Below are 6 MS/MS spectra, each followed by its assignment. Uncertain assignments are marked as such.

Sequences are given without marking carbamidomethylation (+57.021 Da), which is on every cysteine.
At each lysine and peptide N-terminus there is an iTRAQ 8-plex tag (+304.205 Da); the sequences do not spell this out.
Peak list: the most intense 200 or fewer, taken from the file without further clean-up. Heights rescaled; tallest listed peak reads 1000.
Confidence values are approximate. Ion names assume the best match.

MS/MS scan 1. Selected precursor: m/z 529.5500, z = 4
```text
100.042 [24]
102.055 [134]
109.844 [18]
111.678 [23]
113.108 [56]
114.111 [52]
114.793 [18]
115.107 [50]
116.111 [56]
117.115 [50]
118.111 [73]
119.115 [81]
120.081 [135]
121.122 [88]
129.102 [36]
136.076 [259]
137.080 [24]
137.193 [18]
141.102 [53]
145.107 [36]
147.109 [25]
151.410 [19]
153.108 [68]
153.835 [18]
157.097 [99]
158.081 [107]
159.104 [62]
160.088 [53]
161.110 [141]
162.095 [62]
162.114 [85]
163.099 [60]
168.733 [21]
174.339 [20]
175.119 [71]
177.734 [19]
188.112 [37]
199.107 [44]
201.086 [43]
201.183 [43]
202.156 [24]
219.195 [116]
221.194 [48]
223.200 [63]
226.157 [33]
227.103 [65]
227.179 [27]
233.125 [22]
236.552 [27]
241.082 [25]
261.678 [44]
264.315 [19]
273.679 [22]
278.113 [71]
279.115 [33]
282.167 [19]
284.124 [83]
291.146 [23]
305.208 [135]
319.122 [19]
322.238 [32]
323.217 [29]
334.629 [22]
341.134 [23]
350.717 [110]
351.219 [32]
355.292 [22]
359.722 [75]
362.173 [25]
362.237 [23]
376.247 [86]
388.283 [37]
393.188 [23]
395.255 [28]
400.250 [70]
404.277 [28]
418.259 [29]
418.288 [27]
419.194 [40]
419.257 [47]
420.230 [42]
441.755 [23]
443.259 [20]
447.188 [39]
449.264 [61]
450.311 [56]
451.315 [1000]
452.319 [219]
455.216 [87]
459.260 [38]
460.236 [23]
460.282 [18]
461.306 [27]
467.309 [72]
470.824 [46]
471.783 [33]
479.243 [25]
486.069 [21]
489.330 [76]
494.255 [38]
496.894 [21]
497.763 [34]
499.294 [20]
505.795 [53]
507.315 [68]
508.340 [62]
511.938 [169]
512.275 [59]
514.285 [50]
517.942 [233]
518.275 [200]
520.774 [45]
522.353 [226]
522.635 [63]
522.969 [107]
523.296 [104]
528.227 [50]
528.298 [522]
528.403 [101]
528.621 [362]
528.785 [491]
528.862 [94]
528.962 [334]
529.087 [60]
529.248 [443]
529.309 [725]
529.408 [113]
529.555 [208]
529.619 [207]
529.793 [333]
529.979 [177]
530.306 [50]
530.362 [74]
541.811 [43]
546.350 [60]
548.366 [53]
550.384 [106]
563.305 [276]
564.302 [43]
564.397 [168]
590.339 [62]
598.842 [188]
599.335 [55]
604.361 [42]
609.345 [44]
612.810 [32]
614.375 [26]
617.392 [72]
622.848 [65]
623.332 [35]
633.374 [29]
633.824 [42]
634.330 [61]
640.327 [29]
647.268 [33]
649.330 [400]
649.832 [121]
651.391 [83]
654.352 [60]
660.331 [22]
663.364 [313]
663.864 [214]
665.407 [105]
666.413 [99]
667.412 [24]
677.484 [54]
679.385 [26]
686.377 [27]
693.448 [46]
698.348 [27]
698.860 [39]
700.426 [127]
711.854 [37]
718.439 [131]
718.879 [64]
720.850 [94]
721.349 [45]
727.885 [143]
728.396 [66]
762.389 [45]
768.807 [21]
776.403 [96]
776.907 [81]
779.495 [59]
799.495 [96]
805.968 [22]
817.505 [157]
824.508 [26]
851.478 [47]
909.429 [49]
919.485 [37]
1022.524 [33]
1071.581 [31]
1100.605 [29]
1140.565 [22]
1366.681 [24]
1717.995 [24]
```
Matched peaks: 102.055 = imm. E, 113.108 = reporter ion, 114.111 = reporter ion, 115.107 = reporter ion, 116.111 = reporter ion, 117.115 = reporter ion, 118.111 = reporter ion, 119.115 = reporter ion, 121.122 = reporter ion, 136.076 = imm. Y, 137.080 = imm. Y isotope, 226.157 = y1++, 261.678 = y2++, 284.124 = internal PEG, 305.208 = whole tag, 376.247 = b1+, 451.315 = y1+, 452.319 = y1+ isotope, 489.330 = b2+, 522.353 = y2+, 546.350 = b3+, 617.392 = b4+, 633.374 = y3-H2O+, 640.327 = y9-H2O++, 649.330 = y9++, 649.832 = y9++ isotope, 651.391 = y3+, 698.860 = y10++, 700.426 = b5-H2O+, 718.439 = b5+, 776.403 = y12-NH3++, 776.907 = y12-NH3++ isotope, 799.495 = b6-H2O+, 817.505 = b6+, 851.478 = y5+, 1100.605 = b9+
ID: ALGATVPEGYAQ[Deamidated]EAK at M+1, about even; else ALGATVPEGYAQEAK at M+2, less likely
From protein: Uncharacterized protein (PHATRDRAFT_34564, B7FV71)

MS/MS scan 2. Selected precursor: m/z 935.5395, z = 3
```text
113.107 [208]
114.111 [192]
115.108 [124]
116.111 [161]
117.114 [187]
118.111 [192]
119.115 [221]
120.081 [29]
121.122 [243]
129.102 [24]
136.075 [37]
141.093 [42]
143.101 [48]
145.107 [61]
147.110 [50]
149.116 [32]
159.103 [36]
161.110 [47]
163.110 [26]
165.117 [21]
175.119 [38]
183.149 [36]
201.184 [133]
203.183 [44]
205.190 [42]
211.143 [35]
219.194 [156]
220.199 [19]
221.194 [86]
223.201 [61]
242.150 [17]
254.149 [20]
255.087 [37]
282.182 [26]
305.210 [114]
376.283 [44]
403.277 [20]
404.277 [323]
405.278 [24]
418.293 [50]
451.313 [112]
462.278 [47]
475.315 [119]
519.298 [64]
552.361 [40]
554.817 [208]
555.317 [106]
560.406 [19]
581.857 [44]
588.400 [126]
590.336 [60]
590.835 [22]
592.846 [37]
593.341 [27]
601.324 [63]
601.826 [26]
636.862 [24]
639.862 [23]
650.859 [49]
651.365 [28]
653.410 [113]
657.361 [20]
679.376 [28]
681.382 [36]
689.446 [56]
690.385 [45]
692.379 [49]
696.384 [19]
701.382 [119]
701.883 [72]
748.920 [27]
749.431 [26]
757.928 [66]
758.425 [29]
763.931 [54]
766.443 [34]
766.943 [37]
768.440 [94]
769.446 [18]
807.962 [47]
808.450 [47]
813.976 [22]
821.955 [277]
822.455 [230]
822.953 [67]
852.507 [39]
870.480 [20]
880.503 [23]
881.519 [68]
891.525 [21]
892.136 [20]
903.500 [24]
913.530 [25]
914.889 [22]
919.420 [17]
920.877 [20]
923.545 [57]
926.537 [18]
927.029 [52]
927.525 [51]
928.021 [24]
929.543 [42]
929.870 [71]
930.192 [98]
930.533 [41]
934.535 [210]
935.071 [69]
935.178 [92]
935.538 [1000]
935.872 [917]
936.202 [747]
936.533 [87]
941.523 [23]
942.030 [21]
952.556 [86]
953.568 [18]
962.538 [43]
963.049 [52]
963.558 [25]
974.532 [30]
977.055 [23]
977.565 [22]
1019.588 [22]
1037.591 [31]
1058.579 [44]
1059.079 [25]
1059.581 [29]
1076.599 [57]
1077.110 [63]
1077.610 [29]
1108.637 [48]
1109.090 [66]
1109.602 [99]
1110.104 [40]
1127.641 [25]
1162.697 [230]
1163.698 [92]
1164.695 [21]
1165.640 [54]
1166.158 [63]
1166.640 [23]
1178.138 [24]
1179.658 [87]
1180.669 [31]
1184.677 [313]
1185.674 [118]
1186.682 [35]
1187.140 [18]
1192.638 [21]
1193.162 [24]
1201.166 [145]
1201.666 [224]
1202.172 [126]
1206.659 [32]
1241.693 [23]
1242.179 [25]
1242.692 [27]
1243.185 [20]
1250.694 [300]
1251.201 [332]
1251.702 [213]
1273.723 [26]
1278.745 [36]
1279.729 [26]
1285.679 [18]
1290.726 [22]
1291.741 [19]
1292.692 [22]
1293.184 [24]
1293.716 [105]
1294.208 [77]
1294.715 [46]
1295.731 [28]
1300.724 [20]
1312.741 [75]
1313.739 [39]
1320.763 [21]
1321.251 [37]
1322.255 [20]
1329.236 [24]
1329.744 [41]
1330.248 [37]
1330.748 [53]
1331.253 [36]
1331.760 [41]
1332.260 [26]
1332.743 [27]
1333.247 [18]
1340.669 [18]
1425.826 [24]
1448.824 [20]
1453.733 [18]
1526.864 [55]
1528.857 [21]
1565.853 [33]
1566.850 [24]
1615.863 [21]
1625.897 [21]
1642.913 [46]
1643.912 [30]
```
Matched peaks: none made
ID: not identified

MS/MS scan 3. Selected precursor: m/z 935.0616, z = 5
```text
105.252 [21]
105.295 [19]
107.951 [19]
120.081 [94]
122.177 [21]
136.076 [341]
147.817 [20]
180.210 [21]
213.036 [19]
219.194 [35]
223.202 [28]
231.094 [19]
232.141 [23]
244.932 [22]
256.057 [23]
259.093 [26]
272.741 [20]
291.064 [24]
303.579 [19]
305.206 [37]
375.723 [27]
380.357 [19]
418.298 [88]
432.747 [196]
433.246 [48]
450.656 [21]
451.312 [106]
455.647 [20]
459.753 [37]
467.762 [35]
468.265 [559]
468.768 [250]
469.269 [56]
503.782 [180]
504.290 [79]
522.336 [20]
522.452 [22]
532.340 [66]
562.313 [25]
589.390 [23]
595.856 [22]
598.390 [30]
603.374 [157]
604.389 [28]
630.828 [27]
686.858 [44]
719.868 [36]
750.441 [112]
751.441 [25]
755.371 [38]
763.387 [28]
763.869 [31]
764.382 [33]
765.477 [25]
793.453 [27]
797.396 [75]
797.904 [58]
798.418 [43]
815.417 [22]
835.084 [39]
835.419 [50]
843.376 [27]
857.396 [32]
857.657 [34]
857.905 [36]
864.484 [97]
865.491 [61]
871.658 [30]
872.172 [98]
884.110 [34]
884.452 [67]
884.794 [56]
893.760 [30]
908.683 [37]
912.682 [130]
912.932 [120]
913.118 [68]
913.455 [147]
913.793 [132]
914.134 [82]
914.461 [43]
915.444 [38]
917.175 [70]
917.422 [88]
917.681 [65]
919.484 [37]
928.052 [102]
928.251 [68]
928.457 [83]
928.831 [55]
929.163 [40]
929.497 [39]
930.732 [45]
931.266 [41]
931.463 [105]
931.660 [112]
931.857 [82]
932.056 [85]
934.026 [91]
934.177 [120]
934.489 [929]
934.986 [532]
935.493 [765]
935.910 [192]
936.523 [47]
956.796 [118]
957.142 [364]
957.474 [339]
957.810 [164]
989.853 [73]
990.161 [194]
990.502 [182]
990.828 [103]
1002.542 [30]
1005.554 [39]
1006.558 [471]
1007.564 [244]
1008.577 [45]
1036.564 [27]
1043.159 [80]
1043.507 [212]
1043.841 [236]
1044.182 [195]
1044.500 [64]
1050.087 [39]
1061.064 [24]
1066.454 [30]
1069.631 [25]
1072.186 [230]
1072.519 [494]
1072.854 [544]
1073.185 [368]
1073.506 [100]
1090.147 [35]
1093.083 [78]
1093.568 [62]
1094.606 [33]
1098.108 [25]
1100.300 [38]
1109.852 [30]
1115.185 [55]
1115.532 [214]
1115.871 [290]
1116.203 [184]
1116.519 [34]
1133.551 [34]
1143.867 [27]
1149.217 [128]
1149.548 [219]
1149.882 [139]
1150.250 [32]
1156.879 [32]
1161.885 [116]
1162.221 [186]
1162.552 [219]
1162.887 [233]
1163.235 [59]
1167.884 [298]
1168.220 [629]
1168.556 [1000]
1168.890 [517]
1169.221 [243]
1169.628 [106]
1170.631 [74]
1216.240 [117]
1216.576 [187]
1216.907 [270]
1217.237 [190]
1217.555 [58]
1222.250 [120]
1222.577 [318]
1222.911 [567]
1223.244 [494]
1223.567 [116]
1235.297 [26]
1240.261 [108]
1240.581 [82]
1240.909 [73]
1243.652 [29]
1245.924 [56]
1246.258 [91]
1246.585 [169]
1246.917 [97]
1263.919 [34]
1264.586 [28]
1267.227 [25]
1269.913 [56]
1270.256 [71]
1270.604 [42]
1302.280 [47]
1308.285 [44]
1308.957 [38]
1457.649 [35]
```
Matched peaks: 136.076 = imm. Y, 232.141 = y2+, 418.298 = b1+, 532.340 = b2+, 603.374 = b3+, 750.441 = b4+, 751.441 = b4+ isotope, 764.382 = y19+++, 797.396 = y13++, 797.904 = y13++ isotope, 835.084 = y21+++, 835.419 = y21+++ isotope, 864.484 = b5+, 865.491 = b5+ isotope, 884.110 = y22+++, 884.452 = y22+++ isotope, 884.794 = y22+++ 2nd isotope, 913.118 = y23+++, 913.455 = y23+++ isotope, 913.793 = y23+++ 2nd isotope, 914.134 = y23+++ 3rd isotope, 931.266 = precursor-H2O^5, 931.463 = precursor-NH3^5, 931.660 = precursor-NH3^5 isotope, 931.857 = precursor-NH3^5 2nd isotope, 932.056 = precursor-NH3^5 3rd isotope, 956.796 = y24+++, 1006.558 = b7+, 1007.564 = b7+ isotope, 1043.159 = y26+++, 1072.186 = y27+++, 1072.519 = y27+++ isotope, 1072.854 = y27+++ 2nd isotope, 1073.185 = y27+++ 3rd isotope, 1115.185 = y28+++, 1167.884 = y30+++, 1168.220 = y30+++ isotope, 1168.556 = y30+++ 2nd isotope, 1168.890 = y30+++ 3rd isotope, 1169.628 = b8+, 1170.631 = b8+ isotope, 1222.250 = y31+++, 1222.577 = y31+++ isotope, 1222.911 = y31+++ 2nd isotope, 1223.244 = y31+++ 3rd isotope, 1245.924 = y32+++, 1246.258 = y32+++ isotope, 1246.585 = y32+++ 2nd isotope, 1246.917 = y32+++ 3rd isotope
ID: INAFNAAYGTESCVMSFIVNRPSNEPGFYLERQELEGR at M+1, more likely than not; else INAFNAAYGTESCVMSFIVN[Deamidated]RPSNEPGFYLERQELEGR, less likely; else INAFNAAYGTESCVMSFIVNRPSN[Deamidated]EPGFYLERQELEGR, less likely
From protein: Multifunctional fusion protein (rbcS, Q9TK51)

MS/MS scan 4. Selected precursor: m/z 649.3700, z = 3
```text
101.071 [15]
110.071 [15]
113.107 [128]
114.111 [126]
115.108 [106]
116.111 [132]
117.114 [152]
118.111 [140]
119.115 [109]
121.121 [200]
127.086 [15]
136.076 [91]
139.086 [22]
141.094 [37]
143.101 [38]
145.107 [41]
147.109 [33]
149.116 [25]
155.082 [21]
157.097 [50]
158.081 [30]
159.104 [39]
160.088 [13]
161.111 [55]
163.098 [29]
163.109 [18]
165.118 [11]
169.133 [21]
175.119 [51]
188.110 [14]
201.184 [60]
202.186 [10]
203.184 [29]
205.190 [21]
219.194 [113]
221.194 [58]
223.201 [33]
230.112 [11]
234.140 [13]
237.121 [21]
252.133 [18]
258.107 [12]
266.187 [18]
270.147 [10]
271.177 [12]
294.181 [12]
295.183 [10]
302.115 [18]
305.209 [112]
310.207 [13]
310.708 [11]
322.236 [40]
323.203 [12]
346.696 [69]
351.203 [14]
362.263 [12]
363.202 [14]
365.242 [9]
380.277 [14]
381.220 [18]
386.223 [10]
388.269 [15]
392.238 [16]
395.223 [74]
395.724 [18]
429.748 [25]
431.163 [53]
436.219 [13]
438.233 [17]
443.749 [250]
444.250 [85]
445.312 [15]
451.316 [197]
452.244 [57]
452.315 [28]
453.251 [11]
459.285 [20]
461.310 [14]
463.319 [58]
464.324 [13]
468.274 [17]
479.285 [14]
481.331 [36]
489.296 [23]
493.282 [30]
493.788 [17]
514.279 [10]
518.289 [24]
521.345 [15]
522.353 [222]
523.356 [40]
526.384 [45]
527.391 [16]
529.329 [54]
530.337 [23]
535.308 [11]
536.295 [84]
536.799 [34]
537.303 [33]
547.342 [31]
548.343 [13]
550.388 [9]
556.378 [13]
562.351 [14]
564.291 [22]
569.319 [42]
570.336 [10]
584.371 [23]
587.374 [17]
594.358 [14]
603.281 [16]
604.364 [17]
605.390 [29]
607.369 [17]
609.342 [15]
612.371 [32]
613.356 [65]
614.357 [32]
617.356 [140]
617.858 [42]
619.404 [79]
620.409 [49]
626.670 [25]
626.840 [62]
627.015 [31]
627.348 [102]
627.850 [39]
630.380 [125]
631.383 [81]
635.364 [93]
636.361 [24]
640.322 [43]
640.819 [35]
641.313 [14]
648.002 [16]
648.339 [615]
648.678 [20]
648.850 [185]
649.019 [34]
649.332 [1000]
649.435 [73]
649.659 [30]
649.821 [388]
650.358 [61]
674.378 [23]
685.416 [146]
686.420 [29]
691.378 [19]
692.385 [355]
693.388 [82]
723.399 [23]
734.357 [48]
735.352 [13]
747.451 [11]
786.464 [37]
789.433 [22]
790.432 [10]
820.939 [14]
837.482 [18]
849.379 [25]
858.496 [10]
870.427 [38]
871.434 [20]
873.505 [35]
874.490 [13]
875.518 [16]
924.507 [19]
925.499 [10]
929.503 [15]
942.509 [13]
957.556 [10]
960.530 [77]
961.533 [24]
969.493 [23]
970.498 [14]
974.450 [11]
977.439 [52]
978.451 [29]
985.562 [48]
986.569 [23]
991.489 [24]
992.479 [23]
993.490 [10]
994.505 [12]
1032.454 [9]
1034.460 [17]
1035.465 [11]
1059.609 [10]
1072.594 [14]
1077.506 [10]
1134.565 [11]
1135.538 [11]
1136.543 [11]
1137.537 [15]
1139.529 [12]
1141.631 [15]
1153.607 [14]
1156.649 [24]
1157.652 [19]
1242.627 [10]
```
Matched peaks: 101.071 = imm. Q, 113.107 = reporter ion, 114.111 = reporter ion, 115.108 = reporter ion, 116.111 = reporter ion, 117.114 = reporter ion, 118.111 = reporter ion, 119.115 = reporter ion, 121.121 = reporter ion, 136.076 = imm. Y, 305.209 = whole tag, 310.207 = y3++, 310.708 = y3++ isotope, 429.748 = y5-NH3++, 451.316 = y1+, 452.315 = y1+ isotope, 468.274 = b1+, 479.285 = y6-NH3++, 522.353 = y2+, 523.356 = y2+ isotope, 569.319 = b2+, 619.404 = y3+, 620.409 = y3+ isotope, 723.399 = b4+, 858.496 = y5-NH3+, 870.427 = b5+, 871.434 = b5+ isotope, 875.518 = y5+, 957.556 = y6-NH3+, 969.493 = b6+, 970.498 = b6+ isotope
ID: YTPGM[Oxidation]VVQQPAK at M+3, highly likely
Chemical formula: C73[13C]14H143N21[15N]2O24S
From protein: PPM-type phosphatase domain-containing protein (PHATRDRAFT_31973, B7FPV2)
Order not shown by the fragments: P3-G4
Likely interfering peptide: SGSVGPPVSSTYAK, 3+, precursor 649.03. Ions: 536.295 = b3+, 635.364 = b4+, 685.416 = y3+, 692.385 = b5+, 786.464 = y4+, 789.433 = b6+, 960.530 = y6+, 985.562 = b8+, 1072.594 = b9+, 1156.649 = y8+

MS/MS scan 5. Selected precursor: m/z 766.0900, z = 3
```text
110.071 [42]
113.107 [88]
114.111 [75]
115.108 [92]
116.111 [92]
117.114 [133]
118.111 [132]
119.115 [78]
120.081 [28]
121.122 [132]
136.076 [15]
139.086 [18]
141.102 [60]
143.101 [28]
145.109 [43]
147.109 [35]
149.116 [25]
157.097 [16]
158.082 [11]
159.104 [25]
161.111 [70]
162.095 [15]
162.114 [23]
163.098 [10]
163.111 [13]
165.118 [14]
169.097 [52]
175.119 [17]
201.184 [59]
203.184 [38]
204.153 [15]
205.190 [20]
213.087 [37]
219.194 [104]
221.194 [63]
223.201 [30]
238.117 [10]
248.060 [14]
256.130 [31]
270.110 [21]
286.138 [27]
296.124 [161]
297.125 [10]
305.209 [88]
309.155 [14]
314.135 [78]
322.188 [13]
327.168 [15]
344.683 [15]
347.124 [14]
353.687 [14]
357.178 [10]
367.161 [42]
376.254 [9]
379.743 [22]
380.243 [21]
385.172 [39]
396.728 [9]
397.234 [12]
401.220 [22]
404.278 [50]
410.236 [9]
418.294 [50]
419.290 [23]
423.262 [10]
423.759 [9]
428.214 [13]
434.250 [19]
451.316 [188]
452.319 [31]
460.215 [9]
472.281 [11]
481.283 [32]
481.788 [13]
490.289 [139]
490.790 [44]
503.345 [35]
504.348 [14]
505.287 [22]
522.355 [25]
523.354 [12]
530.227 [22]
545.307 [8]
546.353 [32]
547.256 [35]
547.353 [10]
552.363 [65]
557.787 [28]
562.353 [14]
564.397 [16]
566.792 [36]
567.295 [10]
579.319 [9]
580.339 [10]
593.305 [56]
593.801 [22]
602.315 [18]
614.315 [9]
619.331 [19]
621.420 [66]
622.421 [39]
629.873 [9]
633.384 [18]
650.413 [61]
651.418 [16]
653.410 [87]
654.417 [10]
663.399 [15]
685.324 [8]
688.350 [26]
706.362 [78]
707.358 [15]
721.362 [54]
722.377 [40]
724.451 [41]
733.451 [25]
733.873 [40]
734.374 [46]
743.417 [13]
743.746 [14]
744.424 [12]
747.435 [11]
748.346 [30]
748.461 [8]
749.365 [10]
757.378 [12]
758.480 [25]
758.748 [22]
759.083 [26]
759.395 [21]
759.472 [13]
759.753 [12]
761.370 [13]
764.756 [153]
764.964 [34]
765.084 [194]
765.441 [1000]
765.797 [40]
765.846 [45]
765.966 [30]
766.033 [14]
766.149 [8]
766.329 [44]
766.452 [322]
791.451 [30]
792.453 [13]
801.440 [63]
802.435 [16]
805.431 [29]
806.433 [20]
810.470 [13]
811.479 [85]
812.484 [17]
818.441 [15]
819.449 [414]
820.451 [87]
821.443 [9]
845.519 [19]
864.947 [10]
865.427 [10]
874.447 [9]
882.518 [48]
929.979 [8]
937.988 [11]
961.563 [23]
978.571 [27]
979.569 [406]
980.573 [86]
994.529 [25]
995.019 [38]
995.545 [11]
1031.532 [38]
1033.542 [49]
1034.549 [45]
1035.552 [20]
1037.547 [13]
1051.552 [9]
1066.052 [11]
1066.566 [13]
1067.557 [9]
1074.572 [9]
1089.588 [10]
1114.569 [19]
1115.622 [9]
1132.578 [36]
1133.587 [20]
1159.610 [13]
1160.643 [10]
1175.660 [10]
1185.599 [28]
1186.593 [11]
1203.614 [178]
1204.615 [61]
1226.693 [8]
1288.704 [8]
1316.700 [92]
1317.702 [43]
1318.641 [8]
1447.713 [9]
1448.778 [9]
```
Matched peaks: 113.107 = reporter ion, 114.111 = reporter ion, 115.108 = reporter ion, 116.111 = reporter ion, 117.114 = reporter ion, 118.111 = reporter ion, 119.115 = reporter ion, 121.122 = reporter ion, 141.102 = internal PA-CO, 169.097 = internal PA, 213.087 = internal PD, 238.117 = internal PAS-H2O, 256.130 = internal PAS, 296.124 = internal PDT-H2O, 297.125 = internal PDT-H2O isotope, 305.209 = whole tag, 314.135 = internal PDT, 327.168 = internal PASA, 385.172 = internal PDTA, 397.234 = y5-H2O++, 428.214 = internal PASAT, 434.250 = b1+, 451.316 = y1+, 452.319 = y1+ isotope, 481.283 = y7-H2O++, 481.788 = y7-H2O++ isotope, 490.289 = y7++, 490.790 = y7++ isotope, 505.287 = b2+, 552.363 = y2+, 602.315 = b3-NH3+, 619.331 = b3+, 653.410 = y3+, 654.417 = y3+ isotope, 688.350 = b4-H2O+, 706.362 = b4+, 724.451 = y4+, 791.451 = a5+, 792.453 = a5+ isotope, 801.440 = b5-H2O+, 811.479 = y5+, 812.484 = y5+ isotope, 819.449 = b5+, 820.451 = b5+ isotope, 882.518 = y6+, 961.563 = y7-H2O+, 979.569 = y7+, 980.573 = y7+ isotope, 1031.532 = b7+, 1114.569 = b8-H2O+, 1132.578 = b8+, 1133.587 = b8+ isotope, 1185.599 = b9-H2O+, 1186.593 = b9-H2O+ isotope, 1203.614 = b9+, 1204.615 = b9+ isotope, 1288.704 = a10+, 1316.700 = b10+, 1317.702 = b10+ isotope
ID: EANSLPDTAIPASATTK at M+1, almost certain
Chemical formula: C85[13C]14H167N25[15N]2O34
From protein: Helicase-associated domain-containing protein (PHATRDRAFT_44894, B7FW16)
Order not shown by the fragments: P6-D7

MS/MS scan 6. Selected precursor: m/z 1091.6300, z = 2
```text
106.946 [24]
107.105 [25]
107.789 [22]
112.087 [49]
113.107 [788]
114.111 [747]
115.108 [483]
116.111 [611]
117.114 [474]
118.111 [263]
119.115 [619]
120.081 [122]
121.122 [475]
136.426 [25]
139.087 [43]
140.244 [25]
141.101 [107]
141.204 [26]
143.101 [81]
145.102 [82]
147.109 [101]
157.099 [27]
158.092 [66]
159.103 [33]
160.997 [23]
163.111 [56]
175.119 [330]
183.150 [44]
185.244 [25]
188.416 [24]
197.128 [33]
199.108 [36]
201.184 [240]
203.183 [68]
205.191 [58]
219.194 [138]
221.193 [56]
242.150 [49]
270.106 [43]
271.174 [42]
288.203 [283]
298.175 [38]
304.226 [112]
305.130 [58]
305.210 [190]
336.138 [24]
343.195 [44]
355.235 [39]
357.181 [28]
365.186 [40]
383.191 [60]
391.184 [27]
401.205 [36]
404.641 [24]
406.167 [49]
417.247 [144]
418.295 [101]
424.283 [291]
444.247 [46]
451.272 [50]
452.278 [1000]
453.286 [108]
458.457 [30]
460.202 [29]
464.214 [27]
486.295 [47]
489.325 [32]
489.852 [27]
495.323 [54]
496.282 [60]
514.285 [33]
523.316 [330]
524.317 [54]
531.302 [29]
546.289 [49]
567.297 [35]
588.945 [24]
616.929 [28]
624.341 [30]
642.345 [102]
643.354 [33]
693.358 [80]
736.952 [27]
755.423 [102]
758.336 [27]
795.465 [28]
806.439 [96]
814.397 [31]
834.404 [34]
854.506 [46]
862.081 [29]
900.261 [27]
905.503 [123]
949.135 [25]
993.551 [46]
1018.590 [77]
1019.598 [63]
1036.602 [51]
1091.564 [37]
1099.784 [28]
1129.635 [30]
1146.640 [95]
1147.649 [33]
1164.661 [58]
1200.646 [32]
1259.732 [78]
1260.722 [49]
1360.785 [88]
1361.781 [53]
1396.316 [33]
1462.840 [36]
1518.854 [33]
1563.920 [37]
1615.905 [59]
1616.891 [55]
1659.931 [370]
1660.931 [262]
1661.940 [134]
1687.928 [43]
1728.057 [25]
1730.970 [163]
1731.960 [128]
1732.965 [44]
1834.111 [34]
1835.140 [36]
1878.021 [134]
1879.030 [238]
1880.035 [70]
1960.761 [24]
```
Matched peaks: 112.087 = imm. R-NH3, 113.107 = reporter ion, 114.111 = reporter ion, 115.108 = reporter ion, 116.111 = reporter ion, 117.114 = reporter ion, 118.111 = reporter ion, 119.115 = reporter ion, 121.122 = reporter ion, 158.092 = y1-NH3+, 175.119 = y1+, 199.108 = internal PT, 242.150 = internal LQ, 271.174 = y2-NH3+, 288.203 = y2+, 305.210 = whole tag, 343.195 = internal TLQ, 355.235 = internal LQL, 401.205 = internal PTTT, 417.247 = y3+, 424.283 = a1+, 444.247 = internal TTLQ, 452.278 = b1+, 495.323 = a2+, 514.285 = internal PTTTL, 523.316 = b2+, 524.317 = b2+ isotope, 546.289 = y4+, 642.345 = internal PTTTLQ, 643.354 = internal PTTTLQ isotope, 693.358 = y5+, 806.439 = y6+, 905.503 = y7+, 1018.590 = y8+, 1019.598 = y8+ isotope, 1036.602 = b7+, 1129.635 = y9-NH3+, 1146.640 = y9+, 1147.649 = y9+ isotope, 1164.661 = b8+, 1259.732 = y10+, 1360.785 = y11+, 1361.781 = y11+ isotope, 1659.931 = y14+, 1660.931 = y14+ isotope, 1661.940 = y14+ 2nd isotope, 1730.970 = y15+, 1731.960 = y15+ isotope, 1732.965 = y15+ 2nd isotope, 1878.021 = b14-NH3+, 1879.030 = b14-NH3+ isotope, 1880.035 = b14-NH3+ 2nd isotope
ID: FAPTTTLQLVIFEQ[Deamidated]LR, almost certain
Chemical formula: C95[13C]7H164N23[15N]O28
From protein: Uncharacterized protein (PTTT1_LOCUS12726, A0A8J9S1X8)
Order not shown by the fragments: P3-T5

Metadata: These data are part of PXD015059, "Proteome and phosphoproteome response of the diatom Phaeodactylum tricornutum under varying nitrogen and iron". The specimen is from Phaeodactylum tricornutum. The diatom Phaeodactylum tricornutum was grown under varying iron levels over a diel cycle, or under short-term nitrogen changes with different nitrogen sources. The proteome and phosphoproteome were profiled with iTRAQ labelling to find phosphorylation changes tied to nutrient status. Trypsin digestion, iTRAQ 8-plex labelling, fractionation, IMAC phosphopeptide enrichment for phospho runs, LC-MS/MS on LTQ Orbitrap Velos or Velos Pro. Cleaved with trypsin. Analysis was carried out on LTQ Orbitrap Velos.